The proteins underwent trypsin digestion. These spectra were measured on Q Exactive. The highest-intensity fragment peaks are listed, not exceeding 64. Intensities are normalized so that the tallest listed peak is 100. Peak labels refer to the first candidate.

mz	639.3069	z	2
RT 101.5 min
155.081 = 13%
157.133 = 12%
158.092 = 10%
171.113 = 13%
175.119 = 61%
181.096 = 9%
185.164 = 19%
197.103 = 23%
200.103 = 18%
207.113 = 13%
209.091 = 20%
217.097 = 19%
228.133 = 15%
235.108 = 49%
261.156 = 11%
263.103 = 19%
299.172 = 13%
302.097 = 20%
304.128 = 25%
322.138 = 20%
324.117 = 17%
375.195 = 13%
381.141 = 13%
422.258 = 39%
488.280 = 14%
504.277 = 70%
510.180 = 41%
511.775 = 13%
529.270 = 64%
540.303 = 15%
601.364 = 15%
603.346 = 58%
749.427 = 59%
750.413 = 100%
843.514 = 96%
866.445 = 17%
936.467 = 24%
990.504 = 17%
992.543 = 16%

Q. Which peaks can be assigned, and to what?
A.
175.12 y1
504.28 y4
603.35 y5
750.41 y6
158.09 y1-NH3
209.09 b2-H2O
324.12 b3-H2O
381.14 b4-H2O
510.18 b5-H2O
302.10 internal DGE

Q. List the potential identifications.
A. EPDGEFVSLER (99%)

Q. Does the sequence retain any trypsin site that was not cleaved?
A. No missed cleavages.